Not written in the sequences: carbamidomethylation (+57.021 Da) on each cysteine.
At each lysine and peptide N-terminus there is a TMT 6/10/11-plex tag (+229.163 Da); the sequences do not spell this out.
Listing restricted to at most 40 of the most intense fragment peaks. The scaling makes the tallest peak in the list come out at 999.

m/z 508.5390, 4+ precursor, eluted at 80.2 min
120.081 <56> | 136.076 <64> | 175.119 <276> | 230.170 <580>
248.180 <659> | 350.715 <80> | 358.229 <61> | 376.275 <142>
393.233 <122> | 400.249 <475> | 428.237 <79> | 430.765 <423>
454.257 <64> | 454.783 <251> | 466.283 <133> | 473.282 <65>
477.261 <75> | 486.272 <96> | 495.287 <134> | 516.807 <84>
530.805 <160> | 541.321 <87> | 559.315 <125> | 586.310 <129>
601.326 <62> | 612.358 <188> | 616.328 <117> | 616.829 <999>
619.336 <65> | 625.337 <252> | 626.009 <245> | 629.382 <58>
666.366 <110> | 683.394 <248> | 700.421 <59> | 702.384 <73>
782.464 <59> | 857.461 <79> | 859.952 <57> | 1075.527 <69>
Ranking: {"KASDAEGDVAALNRR": "near certain, 99%"}
Modifications: only the fixed ones
Chemical formula: C79[13C]8H149N25[15N]2O28
Monoisotopic mass: 2030.1274 Da
Species: Homo sapiens
Measured neutral mass: 2030.127 Da
Residues whose order the peaks leave open: K1-D4, A11-R14
Explained peaks:
m/z 175.119: y1
m/z 629.382: y5
m/z 700.421: y6
m/z 350.715: y6(2+)
m/z 400.249: y7(2+)
m/z 486.272: y9(2+)
m/z 586.310: y11(2+)
m/z 430.765: b4(2+)
m/z 466.283: b5(2+)
m/z 530.805: b6(2+)
m/z 559.315: b7(2+)
m/z 616.829: b8(2+)
m/z 666.366: b9(2+)
m/z 428.237: y3-NH3
m/z 541.321: y4-NH3
m/z 612.358: y5-NH3
m/z 683.394: y6-NH3
m/z 782.464: y7-NH3
m/z 230.170: whole tag

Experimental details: Source organism: Homo sapiens. Sample details: material: lung tissue; clinical group: never-smoker lung adenocarcinoma without EGFR or ALK alteration; extract: tryptic peptides, high-pH reversed-phase fraction, global proteome; fraction: 12. Protease: trypsin. Precursors were fragmented using HCD; instrument: Q Exactive.